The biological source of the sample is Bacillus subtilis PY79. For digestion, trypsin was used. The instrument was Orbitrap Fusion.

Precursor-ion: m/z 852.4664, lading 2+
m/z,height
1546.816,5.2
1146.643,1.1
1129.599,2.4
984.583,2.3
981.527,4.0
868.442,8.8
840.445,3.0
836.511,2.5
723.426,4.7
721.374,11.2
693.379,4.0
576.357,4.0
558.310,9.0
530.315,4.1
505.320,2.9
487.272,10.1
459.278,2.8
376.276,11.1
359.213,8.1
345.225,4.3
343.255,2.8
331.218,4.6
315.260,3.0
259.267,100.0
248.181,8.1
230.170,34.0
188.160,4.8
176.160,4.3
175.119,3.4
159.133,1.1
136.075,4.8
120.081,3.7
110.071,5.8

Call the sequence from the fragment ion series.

The neutral mass calculated from the precursor m/z 852.4664 and charge 2+ is 1702.918 Da.

y series from the C-terminal end, starting value H2O + H+ (19.018):
y1 376.276: +357.258 = K(+229.16)
y2 505.320: +129.044 = E
y3 576.357: +71.037 = A
y4 723.426: +147.069 = F
y5 836.511: +113.085 = L/I
y7 1146.643: +310.132 = a gap that may be F + Y (this step gives no order)
Step from the final y ion to the whole peptide (MH+): 557.28 = a stretch of undetermined residues

b ladder, starting at 1.007 for a proton, read from the N-terminus:
b1 359.213: +358.206 = E with the terminal +229.16
b2 487.272: +128.059 = Q
b3 558.310: +71.038 = A
b4 721.374: +163.064 = Y
b5 868.442: +147.068 = F
b6 981.527: +113.085 = L/I

[TMT6plex]-EQAYFLFAEK[TMT6plex] is the matched peptide, and its calculated mass is 1702.934 Da. Caveat: nothing in these steps tells L from I.

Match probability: 0.90
Peaks accounted for: immonium F at 120.081 | immonium Y at 136.075 | whole tag at 230.170 | a1 at 331.218 | b1 at 359.213 | y1 at 376.276 | a2 at 459.278 | b2 at 487.272 | y2 at 505.320 | a3 at 530.315 | b3 at 558.310 | y3 at 576.357 | a4 at 693.379 | b4 at 721.374 | y4 at 723.426 | y5 at 836.511 | a5 at 840.445 | b5 at 868.442 | b6 at 981.527 | y7 at 1146.643